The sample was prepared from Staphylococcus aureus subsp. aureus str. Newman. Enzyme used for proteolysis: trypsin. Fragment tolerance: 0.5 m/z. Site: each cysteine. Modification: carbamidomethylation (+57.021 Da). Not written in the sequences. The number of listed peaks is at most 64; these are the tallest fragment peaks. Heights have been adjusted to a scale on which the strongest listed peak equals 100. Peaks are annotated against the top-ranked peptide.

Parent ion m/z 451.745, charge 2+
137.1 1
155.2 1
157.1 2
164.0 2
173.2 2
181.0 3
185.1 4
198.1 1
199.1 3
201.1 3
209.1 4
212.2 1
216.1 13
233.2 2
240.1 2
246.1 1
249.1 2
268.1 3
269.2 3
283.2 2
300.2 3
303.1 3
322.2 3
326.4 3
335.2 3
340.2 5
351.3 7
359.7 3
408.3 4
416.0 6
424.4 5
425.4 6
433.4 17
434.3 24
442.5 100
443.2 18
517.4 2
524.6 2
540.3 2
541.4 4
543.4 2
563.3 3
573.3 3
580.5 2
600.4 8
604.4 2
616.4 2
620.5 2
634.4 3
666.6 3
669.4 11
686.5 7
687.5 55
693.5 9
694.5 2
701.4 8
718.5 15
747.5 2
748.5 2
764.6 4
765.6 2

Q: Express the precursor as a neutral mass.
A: With 1.00728 as the proton mass, (m/z − 1.00728) × 2 = 901.475 Da.

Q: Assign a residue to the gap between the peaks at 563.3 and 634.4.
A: The peaks are 71.1 apart, matching alanine (A) with residue mass 71.0.

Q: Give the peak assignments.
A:
442.5,prec-H2O++
687.5,y6
216.1,b2
669.4,y6-H2O
600.4,y5
340.2,y3
563.3,b5
199.1,b2-NH3
322.2,y3-H2O
269.2,y2
303.1,b3
634.4,b6

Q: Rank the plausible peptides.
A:
1. SQSFIANK(+8.01) (0.99)

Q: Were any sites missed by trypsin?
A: Count: 0.

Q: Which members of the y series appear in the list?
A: y2, y3, y5 and y6.

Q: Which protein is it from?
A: Chromosome partioning ParB family protein (NWMN_2609, A0A0H3KJC5), residues 155 to 162.

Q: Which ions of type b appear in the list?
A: b2, b3, b5 and b6.